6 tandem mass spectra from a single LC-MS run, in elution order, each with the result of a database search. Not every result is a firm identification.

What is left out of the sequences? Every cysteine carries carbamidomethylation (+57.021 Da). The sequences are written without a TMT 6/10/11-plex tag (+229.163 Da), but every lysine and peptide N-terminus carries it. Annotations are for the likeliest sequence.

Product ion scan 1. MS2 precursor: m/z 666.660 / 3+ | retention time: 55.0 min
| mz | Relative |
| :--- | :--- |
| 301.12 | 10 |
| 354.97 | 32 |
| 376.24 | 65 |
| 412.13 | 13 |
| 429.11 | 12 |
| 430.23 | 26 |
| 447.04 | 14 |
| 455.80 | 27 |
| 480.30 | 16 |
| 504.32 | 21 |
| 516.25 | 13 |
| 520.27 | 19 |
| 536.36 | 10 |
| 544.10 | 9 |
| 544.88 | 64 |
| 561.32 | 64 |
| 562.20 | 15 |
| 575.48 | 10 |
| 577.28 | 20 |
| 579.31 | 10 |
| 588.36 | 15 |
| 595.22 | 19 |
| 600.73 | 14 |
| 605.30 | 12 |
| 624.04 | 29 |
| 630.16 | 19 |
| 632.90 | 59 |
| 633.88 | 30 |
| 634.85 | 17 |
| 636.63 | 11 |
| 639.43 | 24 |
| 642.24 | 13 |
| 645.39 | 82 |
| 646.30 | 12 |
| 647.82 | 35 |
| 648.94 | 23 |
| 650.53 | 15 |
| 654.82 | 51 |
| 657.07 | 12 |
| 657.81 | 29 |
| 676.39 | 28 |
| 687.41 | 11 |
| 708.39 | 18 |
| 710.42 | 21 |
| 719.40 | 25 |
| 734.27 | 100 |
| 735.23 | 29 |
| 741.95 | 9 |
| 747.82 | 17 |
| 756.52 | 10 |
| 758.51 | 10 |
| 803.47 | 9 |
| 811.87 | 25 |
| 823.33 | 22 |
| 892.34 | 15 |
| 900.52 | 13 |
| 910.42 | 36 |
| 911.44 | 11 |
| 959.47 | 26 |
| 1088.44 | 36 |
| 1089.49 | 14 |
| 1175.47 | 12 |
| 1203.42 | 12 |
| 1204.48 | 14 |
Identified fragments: [(376.24, "y1 +K"), (504.32, "y2 +Q"), (561.32, "y3 +G"), (708.39, "y4 +M[+15.9949]"), (354.97, "y4^2"), (823.33, "y5 +D"), (412.13, "y5^2"), (910.42, "y6 +S"), (455.80, "y6^2"), (520.27, "y7^2 +E"), (632.90, "y9^2 +PQ"), (741.95, "y10^2 +W[+31.9898]"), (301.12, "b1 +A"), (516.25, "b3 +SQ"), (734.27, "b4 +W[+31.9898]"), (959.47, "b6 +PQ"), (480.30, "b6^2"), (1088.44, "b7 +E"), (544.88, "b7^2"), (1175.47, "b8 +S"), (588.36, "b8^2"), (719.40, "b10^2 +DM[+15.9949]"), (747.82, "b11^2 +G"), (811.87, "b12^2 +Q"), (579.31, "b8-18^2"), (710.42, "b10-18^2"), (562.20, "y3 M+1"), (735.23, "b4 M+1"), (911.44, "y6 M+1"), (1089.49, "b7 M+1")]
Proposed sequence: ASQW[+31.9898]PQESDM[+15.9949]GQK [90%]
Calculated mass: 1996.9566 Da

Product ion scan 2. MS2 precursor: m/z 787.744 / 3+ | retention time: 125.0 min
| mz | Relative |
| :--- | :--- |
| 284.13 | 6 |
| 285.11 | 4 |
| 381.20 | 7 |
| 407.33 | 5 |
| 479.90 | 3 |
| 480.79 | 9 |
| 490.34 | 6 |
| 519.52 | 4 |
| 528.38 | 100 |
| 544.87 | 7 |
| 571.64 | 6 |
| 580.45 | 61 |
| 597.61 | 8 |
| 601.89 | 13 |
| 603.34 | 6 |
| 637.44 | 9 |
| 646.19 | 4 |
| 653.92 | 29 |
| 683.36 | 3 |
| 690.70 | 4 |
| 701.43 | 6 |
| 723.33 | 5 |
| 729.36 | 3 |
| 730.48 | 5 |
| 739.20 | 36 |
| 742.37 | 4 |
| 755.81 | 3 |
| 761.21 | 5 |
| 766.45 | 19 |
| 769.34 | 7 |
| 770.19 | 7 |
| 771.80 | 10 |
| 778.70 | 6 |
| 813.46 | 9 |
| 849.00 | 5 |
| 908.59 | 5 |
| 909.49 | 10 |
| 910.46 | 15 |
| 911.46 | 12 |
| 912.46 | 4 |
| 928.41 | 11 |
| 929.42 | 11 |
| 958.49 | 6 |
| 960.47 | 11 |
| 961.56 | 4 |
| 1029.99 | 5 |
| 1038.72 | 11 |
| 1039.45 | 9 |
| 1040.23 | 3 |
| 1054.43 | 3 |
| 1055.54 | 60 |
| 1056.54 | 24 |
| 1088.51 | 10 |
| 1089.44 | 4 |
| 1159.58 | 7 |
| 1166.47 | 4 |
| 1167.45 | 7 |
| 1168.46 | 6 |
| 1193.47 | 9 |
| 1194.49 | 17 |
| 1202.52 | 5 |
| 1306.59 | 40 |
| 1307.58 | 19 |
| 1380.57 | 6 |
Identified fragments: [(490.34, "y2 +NK"), (603.34, "y3 +L"), (958.49, "y6 +PEE"), (479.90, "y6^2"), (1055.54, "y7 +P"), (528.38, "y7^2"), (1202.52, "y8 +M[+15.9949]"), (601.89, "y8^2"), (637.44, "y9^2 +A"), (701.43, "y10^2 +Q"), (742.37, "b5"), (813.46, "b6 +A"), (960.47, "b7 +F"), (480.79, "b7^2"), (1088.51, "b8 +Q"), (544.87, "b8^2"), (1159.58, "b9 +A"), (580.45, "b9^2"), (1306.59, "b10 +M[+15.9949]"), (653.92, "b10^2"), (961.56, "b7 M+1"), (1056.54, "y7 M+1"), (1089.44, "b8 M+1"), (1307.58, "b10 M+1")]
Proposed sequence: APTNEAFQAM[+15.9949]PPEELNK [99%]
Calculated mass: 2360.2088 Da

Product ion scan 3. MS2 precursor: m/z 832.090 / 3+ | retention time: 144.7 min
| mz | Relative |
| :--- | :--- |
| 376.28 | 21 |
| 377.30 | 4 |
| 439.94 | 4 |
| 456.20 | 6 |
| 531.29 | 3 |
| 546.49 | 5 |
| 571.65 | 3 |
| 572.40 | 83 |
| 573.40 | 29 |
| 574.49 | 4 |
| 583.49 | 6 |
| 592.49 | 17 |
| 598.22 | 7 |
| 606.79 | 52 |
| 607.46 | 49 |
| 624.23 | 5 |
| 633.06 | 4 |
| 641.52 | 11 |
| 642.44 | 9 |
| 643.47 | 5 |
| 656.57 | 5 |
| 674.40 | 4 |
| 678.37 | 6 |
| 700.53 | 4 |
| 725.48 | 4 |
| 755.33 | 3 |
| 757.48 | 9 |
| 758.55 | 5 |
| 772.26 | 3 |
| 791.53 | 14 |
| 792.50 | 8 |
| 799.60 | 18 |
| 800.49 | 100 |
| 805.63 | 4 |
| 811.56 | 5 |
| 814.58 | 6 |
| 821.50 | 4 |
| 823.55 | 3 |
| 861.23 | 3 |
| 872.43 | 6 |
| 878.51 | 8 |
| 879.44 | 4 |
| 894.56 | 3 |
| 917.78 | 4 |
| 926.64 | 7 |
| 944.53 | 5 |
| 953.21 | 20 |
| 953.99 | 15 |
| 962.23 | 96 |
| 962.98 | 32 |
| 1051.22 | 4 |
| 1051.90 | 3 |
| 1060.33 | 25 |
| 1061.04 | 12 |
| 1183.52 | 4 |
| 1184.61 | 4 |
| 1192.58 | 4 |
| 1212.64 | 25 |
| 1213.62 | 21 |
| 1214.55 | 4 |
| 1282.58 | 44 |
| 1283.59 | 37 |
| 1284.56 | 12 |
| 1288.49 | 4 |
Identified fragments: [(376.28, "y1 +K"), (572.40, "y3 +PV"), (700.53, "y5 +GA"), (757.48, "y6 +G"), (872.43, "y7 +D"), (1212.64, "y10 +PEN"), (606.79, "y10^2"), (656.57, "y11^2 +V"), (531.29, "b3 +ETA"), (678.37, "b4 +M[+15.9949]"), (791.53, "b5 +L"), (878.51, "b6 +S"), (1183.52, "b8 +W[+3.9949]D"), (592.49, "b8^2"), (1282.58, "b9 +V"), (962.23, "b16^2"), (1060.33, "b18^2 +PV"), (953.21, "b16-18^2"), (377.30, "y1 M+1"), (573.40, "y3 M+1"), (758.55, "y6 M+1"), (792.50, "b5 M+1"), (879.44, "b6 M+1"), (1213.62, "y10 M+1"), (1283.59, "b9 M+1")]
Proposed sequence: ETAM[+15.9949]LSW[+3.9949]DVPENDGGAPVK [90%]
Calculated mass: 2493.2463 Da

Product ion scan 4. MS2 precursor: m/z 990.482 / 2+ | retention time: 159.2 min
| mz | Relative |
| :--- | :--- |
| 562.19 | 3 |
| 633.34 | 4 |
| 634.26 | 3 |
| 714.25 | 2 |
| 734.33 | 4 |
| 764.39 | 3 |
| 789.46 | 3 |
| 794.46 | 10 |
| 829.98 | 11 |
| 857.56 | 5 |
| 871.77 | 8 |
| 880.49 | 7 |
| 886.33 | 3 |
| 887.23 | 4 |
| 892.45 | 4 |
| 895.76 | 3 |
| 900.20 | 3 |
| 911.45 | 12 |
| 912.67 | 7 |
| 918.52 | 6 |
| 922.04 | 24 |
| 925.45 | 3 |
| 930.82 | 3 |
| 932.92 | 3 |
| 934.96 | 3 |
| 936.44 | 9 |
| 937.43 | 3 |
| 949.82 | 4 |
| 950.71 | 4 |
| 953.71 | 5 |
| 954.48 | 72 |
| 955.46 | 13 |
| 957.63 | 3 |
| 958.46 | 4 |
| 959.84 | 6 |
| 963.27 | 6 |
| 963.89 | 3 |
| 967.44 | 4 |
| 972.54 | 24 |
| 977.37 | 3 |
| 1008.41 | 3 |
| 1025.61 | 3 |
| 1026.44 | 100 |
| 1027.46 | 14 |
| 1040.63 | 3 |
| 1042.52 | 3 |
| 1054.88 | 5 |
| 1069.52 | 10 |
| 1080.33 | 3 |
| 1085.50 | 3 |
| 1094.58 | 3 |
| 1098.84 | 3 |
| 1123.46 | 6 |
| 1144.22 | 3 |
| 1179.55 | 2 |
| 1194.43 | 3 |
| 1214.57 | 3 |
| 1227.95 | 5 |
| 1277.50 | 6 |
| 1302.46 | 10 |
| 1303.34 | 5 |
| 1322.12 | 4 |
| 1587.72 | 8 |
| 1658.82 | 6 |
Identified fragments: [(857.56, "y9"), (954.48, "y10 +P"), (1069.52, "y11 +D"), (764.39, "b5"), (911.45, "b6 +F"), (1026.44, "b7 +D"), (1123.46, "b8 +P"), (1277.50, "b10 +PG"), (1587.72, "b13 +PNV"), (1658.82, "b14 +A"), (936.44, "y10-18"), (1008.41, "b7-18"), (955.46, "y10 M+1"), (1027.46, "b7 M+1")]
Proposed sequence: FGNSEFDPPGPNVATTT [90%]
Calculated mass: 1978.9475 Da

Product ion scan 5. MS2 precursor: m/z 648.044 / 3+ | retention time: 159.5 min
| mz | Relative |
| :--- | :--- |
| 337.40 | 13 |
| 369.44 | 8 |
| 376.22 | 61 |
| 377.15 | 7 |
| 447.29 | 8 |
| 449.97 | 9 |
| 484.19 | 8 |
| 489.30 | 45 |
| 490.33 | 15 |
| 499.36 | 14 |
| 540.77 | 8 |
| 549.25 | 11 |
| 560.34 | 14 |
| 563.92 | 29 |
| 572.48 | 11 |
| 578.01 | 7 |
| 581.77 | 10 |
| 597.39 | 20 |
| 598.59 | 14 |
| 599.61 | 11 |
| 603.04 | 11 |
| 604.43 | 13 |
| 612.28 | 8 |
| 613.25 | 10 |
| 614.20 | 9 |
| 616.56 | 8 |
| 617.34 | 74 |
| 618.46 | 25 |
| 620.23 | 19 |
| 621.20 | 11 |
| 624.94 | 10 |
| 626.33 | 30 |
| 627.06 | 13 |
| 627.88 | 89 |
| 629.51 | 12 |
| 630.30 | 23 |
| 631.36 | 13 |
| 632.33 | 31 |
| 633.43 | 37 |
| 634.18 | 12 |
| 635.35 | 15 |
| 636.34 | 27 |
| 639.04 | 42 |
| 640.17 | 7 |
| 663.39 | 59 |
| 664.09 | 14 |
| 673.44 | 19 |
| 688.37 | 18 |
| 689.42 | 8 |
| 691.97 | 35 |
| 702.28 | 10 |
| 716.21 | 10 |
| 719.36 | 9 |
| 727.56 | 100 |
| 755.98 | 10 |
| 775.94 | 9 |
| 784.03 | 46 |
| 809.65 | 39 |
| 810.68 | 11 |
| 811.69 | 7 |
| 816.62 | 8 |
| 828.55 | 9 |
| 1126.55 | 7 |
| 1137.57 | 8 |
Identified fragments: [(376.22, "y1 +K"), (489.30, "y2 +L"), (560.34, "y3 +A"), (617.34, "y4 +G"), (688.37, "y5 +A"), (816.62, "y6 +Q"), (624.94, "y10^2"), (449.97, "b6^2"), (499.36, "b7^2 +V"), (1126.55, "b8 +E"), (563.92, "b8^2"), (627.88, "b9^2 +Q"), (663.39, "b10^2 +A"), (691.97, "b11^2 +G"), (727.56, "b12^2 +A"), (784.03, "b13^2 +L"), (377.15, "y1 M+1"), (490.33, "y2 M+1"), (618.46, "y4 M+1"), (689.42, "y5 M+1")]
Proposed sequence: THLP[+15.9949]GFVEQAGALK [35%]; else TH[+15.9949]LPGFVEQAGALK [35%]

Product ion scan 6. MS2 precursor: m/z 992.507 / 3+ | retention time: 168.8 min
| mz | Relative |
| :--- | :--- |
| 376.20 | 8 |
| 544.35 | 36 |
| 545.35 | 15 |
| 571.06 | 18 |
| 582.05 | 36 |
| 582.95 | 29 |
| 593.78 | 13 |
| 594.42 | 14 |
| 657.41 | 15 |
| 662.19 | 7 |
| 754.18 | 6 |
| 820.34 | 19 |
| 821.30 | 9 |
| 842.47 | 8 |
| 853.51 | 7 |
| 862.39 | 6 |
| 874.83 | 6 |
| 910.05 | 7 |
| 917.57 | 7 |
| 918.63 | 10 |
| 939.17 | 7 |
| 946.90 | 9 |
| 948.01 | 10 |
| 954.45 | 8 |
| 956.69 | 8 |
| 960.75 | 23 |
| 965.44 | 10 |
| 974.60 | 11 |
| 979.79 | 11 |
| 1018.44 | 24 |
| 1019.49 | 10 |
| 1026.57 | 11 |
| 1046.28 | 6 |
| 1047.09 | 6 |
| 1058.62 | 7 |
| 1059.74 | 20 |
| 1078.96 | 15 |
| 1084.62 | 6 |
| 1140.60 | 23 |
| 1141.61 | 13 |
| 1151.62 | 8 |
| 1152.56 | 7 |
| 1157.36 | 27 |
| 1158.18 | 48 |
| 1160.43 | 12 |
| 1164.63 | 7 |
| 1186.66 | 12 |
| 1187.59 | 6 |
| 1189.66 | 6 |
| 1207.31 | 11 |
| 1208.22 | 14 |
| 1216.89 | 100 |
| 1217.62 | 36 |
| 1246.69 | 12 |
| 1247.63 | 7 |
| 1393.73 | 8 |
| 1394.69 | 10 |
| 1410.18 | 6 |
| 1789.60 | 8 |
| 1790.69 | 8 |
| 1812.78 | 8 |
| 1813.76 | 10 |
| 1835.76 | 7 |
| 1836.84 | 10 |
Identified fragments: [(376.20, "y1 +K"), (544.35, "y3 +PA"), (657.41, "y4 +L"), (842.47, "y6 +GQ"), (1026.57, "y8 +PS"), (1140.60, "y10 +GG"), (571.06, "y10^2"), (979.79, "y16^2"), (1078.96, "y18^2 +PT"), (820.34, "b6"), (917.57, "b7 +P"), (1018.44, "b8 +T"), (862.39, "b13^2"), (1835.76, "b14 +I"), (918.63, "b14^2"), (946.90, "b15^2 +G"), (1160.43, "b20^2"), (1216.89, "b21^2 +L"), (1058.62, "b18-18^2"), (545.35, "y3 M+1"), (821.30, "b6 M+1"), (1019.49, "b8 M+1"), (1141.61, "y10 M+1")]
Proposed sequence: CSATGNPTPM[+15.9949]LEW[+31.9898]IGGPSGQLPAK [25%]; else CSATGNPTP[+15.9949]MLEW[+31.9898]IGGPSGQLPAK [10%]

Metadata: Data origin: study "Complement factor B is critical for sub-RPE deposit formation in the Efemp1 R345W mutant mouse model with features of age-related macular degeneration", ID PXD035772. The sample derives from Mus musculus. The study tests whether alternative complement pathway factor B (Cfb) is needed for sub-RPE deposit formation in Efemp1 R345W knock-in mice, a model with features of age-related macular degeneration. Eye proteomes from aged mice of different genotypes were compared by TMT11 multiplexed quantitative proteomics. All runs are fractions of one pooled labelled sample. The peptides come from proteins digested with trypsin. Tandem mass spectra were obtained on Orbitrap Fusion Lumos by means of CID fragmentation. Fragment m/z values are accurate only to about 0.5.